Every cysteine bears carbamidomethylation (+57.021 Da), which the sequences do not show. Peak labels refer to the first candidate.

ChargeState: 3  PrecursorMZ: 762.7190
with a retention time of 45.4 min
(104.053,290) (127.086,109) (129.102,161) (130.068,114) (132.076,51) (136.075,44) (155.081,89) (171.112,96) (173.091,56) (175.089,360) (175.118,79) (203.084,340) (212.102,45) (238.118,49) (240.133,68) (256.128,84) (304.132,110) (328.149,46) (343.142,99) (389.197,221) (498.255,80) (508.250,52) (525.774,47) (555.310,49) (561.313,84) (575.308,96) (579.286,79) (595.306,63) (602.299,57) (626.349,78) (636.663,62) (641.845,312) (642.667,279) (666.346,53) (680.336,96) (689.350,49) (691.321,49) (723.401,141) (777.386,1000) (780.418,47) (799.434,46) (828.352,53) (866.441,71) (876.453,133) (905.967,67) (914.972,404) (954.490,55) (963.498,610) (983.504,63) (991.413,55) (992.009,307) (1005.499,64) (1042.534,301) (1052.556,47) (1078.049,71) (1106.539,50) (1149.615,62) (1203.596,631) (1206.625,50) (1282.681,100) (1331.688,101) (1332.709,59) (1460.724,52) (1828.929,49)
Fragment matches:
imm(M): 104.053
internal-GP-CO: 127.086
internal-GP: 155.081
internal-AT: 173.091
a_2+: 175.089
y_1+: 175.118
b_2+: 203.084
internal-TGP-H2O: 238.118
internal-TGP: 256.128
b_3+: 304.132
internal-PTE: 328.149
b_4-H2O+: 343.142
y_7++: 389.197
internal-PGTLE: 498.255
y_4+: 508.250
y_5+: 579.286
internal-PPGTLE: 595.306
y_11++: 602.299
internal-PGTLEK: 626.349
y_12++: 666.346
y_6+: 680.336
y_7+: 777.386
y_16++: 866.441
y_8+: 876.453
y_17-H2O++: 905.967
y_17++: 914.972
y_9+: 1005.499
y_20++: 1042.534
y_21++: 1078.049
y_10+: 1106.539
y_11+: 1203.596
y_12+: 1331.688
y_13+: 1460.724
y_17+: 1828.929
Peptide call: MATGPPGTLEKPTEVPTAFGER
Reliability: high
Runners-up: none
Modifications: none | Share of listed intensity explained: 62% | Cleavages seen: 16 of 21 | Protein match: Cytochrome c oxidase subunit 5B, mitochondrial-like (LOC116293576, A0A6P8HW62) | Observed mass: 2285.135 Da | Stretches of unproven order: G4-P5, G7-L9, F19-E21

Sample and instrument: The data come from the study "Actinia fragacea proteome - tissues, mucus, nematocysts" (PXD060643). The biological source of the sample is Actinia fragacea. Sample details: extract: SDT buffer protein extract, trypsin digest. The protein sample was treated with trypsin for digestion. Tandem mass spectra were obtained on Q Exactive HF.